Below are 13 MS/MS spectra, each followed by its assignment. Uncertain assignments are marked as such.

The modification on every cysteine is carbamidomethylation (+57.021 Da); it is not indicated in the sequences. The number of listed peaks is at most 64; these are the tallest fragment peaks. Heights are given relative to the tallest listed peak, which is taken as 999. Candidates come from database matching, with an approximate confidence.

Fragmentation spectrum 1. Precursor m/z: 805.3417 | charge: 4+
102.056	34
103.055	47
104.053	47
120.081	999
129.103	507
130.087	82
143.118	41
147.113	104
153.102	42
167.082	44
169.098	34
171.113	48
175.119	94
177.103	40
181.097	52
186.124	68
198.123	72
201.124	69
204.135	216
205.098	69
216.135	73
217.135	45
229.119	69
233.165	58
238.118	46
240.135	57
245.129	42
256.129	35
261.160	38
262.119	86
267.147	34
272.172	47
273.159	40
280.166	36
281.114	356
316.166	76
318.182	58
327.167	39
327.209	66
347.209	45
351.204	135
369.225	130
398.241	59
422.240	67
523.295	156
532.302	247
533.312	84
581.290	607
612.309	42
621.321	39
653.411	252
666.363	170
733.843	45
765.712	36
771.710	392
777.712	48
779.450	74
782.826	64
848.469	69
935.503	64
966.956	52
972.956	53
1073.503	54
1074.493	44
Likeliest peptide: unknown
Measured neutral mass: 3217.338 Da

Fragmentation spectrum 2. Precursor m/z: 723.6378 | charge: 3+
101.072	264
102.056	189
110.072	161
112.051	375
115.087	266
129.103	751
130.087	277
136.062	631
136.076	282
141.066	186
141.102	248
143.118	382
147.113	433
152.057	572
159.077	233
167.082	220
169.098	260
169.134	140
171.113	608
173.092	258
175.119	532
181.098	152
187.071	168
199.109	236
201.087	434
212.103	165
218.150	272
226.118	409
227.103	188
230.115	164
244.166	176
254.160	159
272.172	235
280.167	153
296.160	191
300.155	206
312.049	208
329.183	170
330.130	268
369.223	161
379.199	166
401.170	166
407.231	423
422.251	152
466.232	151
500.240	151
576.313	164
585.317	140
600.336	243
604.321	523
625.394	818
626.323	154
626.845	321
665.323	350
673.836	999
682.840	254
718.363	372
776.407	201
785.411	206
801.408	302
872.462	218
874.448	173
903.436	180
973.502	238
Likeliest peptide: unknown
Measured neutral mass: 2167.892 Da

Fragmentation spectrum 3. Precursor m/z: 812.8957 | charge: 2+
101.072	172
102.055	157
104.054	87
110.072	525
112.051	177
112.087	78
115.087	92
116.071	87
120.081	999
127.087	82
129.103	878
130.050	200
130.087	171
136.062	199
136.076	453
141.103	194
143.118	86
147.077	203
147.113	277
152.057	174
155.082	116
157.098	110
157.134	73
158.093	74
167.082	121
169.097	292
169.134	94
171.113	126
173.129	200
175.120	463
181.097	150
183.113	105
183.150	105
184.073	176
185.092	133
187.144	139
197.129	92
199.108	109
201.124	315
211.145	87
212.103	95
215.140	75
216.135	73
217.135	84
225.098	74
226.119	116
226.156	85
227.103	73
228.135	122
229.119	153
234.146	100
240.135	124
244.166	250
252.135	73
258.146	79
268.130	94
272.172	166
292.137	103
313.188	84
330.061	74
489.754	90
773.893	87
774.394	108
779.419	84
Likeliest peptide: KAEQTTAAT[+79.9663]PRSQR (0.35); or KAEQTTAATPRS[+79.9663]QR (0.15)
Measured neutral mass: 1623.777 Da
Fragment assignments under the best match: 101.07 = immonium Q, 102.06 = immonium E, 112.09 = immonium R-NH3, 158.09 = y1-NH3, 175.12 = y1, 183.11 = b2-NH3

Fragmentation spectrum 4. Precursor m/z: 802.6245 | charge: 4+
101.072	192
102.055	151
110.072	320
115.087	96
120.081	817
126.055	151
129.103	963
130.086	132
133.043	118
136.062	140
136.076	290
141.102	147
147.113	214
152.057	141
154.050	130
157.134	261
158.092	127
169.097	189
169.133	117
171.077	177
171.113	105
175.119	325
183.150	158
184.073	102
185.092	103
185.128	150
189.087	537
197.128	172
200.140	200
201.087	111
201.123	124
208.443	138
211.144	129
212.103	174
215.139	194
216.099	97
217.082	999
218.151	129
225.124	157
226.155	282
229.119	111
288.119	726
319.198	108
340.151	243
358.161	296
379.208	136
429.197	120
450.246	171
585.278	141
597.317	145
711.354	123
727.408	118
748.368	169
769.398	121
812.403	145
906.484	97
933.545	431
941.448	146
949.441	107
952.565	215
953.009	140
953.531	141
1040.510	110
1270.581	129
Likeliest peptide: no peptide assigned
Measured neutral mass: 3206.469 Da

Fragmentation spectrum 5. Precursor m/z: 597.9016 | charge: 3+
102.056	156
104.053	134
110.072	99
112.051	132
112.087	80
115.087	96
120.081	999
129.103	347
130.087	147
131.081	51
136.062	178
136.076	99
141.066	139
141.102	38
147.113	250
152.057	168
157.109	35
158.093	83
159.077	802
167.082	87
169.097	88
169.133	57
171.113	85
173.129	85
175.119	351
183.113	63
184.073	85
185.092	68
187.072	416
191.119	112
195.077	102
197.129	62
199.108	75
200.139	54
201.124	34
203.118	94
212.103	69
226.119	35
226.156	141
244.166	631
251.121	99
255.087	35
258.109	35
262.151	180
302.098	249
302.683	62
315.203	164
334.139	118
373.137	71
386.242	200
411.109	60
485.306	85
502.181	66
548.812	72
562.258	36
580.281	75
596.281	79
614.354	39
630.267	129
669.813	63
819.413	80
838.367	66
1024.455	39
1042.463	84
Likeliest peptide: not identified
Measured neutral mass: 1790.683 Da

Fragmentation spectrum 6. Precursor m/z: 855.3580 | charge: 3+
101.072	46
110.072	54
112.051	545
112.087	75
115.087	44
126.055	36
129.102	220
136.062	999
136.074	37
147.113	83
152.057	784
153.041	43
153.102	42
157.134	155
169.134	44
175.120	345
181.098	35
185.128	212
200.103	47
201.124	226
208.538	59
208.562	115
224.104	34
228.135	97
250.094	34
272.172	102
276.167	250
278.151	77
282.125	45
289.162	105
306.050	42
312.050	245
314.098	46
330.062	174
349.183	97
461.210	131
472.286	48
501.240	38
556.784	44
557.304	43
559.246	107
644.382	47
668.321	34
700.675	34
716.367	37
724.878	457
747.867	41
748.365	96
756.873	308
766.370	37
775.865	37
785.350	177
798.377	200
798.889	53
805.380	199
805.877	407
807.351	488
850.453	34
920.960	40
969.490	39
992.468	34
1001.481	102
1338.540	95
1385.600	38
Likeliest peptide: none found
Measured neutral mass: 2563.052 Da

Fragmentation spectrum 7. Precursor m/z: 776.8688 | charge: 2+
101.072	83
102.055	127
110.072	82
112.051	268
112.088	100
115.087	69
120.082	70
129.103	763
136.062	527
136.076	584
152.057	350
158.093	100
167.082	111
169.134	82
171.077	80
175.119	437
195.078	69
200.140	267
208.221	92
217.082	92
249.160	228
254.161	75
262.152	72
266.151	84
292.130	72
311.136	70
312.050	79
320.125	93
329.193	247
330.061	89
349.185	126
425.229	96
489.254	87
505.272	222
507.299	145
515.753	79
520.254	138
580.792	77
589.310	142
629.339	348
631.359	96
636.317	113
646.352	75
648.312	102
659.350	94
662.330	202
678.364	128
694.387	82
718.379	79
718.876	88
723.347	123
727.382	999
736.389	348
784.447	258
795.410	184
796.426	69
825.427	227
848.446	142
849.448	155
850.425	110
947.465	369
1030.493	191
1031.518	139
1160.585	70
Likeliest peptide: GPPPNGQPQYNMPR (0.35); or HGHGRDGHRHGSSR (0.05)
Measured neutral mass: 1551.723 Da
Fragment assignments under the best match: 101.07 = immonium Q, 112.09 = immonium R-NH3, 136.08 = immonium Y, 158.09 = y1-NH3, 175.12 = y1, 254.16 = y2-H2O, 349.19 = b4, 520.25 = b6, 648.31 = b7

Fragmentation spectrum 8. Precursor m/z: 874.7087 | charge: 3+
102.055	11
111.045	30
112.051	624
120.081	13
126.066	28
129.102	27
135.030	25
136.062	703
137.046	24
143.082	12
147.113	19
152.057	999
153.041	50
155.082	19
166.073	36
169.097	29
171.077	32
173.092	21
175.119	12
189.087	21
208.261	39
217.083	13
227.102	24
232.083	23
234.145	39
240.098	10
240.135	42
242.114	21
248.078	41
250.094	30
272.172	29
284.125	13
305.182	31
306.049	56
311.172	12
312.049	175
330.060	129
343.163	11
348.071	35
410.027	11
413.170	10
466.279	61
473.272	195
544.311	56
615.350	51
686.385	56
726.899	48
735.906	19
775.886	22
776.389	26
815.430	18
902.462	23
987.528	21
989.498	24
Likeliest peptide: unidentified
Measured neutral mass: 2621.104 Da

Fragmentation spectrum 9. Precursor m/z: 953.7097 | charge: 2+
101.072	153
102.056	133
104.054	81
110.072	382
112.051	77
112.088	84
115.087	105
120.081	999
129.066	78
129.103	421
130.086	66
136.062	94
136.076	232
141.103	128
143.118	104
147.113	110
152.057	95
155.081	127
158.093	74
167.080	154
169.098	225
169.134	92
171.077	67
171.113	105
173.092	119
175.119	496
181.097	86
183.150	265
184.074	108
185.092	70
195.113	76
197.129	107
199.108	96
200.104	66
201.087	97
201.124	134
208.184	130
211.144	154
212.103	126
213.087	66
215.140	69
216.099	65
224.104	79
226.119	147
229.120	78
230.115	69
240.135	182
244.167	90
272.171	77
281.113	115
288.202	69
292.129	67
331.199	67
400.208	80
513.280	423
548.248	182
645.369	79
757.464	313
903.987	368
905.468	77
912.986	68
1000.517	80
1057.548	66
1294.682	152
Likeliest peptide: no reliable match
Measured neutral mass: 1905.405 Da

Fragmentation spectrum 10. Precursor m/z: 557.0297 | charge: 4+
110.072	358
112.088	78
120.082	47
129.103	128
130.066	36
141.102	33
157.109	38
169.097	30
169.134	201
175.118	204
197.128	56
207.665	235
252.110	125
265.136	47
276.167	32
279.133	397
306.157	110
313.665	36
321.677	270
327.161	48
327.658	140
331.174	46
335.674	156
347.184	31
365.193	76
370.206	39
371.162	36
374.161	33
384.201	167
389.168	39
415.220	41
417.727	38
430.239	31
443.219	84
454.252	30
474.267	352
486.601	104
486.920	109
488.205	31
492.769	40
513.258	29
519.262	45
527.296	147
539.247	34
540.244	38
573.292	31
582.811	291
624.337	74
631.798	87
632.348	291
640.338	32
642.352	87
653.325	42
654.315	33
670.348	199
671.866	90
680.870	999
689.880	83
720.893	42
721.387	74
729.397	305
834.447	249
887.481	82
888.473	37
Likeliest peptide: no confident match
Measured neutral mass: 2224.090 Da

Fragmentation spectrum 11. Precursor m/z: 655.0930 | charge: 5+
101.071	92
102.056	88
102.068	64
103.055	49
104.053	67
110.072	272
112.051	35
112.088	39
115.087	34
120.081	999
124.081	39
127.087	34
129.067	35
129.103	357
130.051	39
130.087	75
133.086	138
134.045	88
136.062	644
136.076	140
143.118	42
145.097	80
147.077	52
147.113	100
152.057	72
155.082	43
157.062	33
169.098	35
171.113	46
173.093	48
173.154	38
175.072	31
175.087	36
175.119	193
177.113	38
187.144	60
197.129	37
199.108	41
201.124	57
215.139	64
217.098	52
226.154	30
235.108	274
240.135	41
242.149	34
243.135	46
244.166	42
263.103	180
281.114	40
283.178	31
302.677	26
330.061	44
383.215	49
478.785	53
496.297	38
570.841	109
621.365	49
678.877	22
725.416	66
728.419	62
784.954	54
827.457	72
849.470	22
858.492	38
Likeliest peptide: unassigned
Measured neutral mass: 3270.429 Da

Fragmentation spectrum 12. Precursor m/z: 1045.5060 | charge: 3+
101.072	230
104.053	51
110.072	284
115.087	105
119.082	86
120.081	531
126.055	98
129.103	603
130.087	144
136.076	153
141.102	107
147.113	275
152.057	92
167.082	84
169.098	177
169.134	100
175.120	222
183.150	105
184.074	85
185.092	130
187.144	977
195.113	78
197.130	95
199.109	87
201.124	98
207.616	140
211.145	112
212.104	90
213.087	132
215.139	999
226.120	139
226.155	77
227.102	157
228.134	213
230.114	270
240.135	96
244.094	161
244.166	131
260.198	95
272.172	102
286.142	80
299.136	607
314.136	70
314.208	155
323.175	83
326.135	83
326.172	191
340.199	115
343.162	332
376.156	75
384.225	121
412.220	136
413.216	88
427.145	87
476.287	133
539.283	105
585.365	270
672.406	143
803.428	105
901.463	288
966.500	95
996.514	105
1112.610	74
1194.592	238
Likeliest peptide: no peptide assigned
Measured neutral mass: 3133.496 Da

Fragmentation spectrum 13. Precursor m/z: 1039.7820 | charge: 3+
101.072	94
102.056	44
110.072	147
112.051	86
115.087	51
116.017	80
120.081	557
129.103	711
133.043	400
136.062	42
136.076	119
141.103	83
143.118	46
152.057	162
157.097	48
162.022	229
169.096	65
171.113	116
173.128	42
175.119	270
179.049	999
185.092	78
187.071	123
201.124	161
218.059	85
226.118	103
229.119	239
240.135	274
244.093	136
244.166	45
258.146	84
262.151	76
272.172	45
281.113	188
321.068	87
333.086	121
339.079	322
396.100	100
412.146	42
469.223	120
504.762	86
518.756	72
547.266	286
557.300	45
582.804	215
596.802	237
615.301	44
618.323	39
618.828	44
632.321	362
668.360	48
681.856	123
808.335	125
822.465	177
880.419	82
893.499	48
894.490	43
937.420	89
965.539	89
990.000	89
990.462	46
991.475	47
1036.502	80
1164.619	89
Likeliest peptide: no confident match
Measured neutral mass: 3116.324 Da

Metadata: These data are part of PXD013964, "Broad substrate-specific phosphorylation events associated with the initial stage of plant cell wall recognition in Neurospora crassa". The material is from Neurospora crassa. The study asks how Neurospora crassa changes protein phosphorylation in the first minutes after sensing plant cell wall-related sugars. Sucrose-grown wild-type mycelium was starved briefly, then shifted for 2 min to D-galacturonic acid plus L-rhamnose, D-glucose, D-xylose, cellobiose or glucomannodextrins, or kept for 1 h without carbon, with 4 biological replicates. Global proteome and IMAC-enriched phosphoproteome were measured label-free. The proteins underwent trypsin digestion. Instrument for these spectra: Q Exactive.